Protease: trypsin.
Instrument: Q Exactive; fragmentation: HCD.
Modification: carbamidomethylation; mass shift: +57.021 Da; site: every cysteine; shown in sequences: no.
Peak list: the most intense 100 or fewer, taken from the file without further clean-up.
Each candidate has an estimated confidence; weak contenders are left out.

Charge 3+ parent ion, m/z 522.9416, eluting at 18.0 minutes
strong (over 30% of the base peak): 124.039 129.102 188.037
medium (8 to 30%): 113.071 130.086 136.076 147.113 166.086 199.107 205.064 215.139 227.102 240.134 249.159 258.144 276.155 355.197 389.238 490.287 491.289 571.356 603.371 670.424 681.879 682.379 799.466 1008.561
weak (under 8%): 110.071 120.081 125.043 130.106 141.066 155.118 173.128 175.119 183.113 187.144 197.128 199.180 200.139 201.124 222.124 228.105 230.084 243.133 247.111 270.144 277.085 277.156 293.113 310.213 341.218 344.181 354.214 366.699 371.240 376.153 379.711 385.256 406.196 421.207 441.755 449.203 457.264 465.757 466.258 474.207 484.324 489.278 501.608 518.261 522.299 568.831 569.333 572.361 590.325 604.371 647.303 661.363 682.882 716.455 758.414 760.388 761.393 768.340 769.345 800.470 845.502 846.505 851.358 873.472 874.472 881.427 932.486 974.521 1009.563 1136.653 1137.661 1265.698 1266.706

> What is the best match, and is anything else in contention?
GM[Oxidation]PEKYEIITLEK [high]

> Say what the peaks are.
129.102 -> y1-H2O, 136.076 -> Y immonium, 205.064 -> b2, 490.287 -> y4, 681.879 -> y11²⁺, 147.113 -> y1, 1008.561 -> y8, 258.144 -> y2-H2O, 603.371 -> y5, 682.379 -> y11²⁺ iso1, 276.155 -> y2, 389.238 -> y3, 491.289 -> y4 iso1, 130.086 -> y1-NH3, 355.197 -> internal PEK, 845.502 -> y7, 716.455 -> y6, 1136.653 -> y9, 141.066 -> b2-CH4SO, 1009.563 -> y8 iso1, 760.388 -> internal PEKYEI, 518.261 -> internal PEKY, 568.831 -> y9²⁺, 1137.661 -> y9 iso1, 647.303 -> internal PEKYE, 569.333 -> y9²⁺ iso1, 846.505 -> y7 iso1, 1265.698 -> y10, 761.393 -> internal PEKYEI iso1, 851.358 -> b7, 604.371 -> y5 iso1, 406.196 -> internal YEI, 130.106 -> y1-H2O iso1, 682.882 -> y11²⁺ iso2, 344.181 -> internal TLE, 421.207 -> internal EKY, 457.264 -> internal EIIT, 277.156 -> y2 iso1, 501.608 -> prec-CH4SO³⁺, 1266.706 -> y10 iso1

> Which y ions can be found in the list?
y1, y2, y3, y4, y5, y6, y7, y8, y9, y10 and y11.